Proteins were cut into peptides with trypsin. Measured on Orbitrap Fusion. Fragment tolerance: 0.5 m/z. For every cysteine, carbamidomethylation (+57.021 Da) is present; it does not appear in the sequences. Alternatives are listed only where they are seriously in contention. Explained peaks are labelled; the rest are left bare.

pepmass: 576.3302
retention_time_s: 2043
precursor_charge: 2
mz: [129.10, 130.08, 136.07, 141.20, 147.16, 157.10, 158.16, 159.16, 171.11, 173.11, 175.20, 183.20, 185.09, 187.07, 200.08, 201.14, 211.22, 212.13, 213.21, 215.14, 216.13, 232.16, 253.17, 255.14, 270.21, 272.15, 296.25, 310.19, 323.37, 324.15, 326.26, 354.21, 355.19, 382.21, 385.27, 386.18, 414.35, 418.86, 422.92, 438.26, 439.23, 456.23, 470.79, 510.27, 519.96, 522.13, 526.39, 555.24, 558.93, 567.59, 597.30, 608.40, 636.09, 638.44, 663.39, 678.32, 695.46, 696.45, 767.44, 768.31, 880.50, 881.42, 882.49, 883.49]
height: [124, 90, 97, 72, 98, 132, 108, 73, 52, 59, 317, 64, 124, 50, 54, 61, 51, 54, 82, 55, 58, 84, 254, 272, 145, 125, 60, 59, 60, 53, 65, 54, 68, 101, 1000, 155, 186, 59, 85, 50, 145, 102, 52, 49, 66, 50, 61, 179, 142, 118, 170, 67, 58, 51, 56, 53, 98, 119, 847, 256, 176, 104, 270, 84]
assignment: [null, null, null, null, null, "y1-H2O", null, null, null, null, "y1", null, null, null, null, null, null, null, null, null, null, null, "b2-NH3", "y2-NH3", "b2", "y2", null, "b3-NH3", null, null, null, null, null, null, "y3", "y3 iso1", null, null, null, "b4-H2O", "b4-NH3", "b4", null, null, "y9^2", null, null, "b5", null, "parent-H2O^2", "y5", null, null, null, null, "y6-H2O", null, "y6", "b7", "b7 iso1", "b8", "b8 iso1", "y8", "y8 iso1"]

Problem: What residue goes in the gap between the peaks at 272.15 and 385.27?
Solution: Observed difference: 113.12. Matching residue: leucine or isoleucine (L/I). Residue mass: 113.08.

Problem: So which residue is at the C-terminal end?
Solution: R, that is, arginine.

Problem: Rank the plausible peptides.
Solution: LRGEVPDLPR
Confidence: secure

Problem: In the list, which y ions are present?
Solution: y1, y2, y3, y5, y6, y8 and y9.

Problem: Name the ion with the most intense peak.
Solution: m/z 385.27 is identified as y3, representing the last 3 residues (LPR), charge 1+.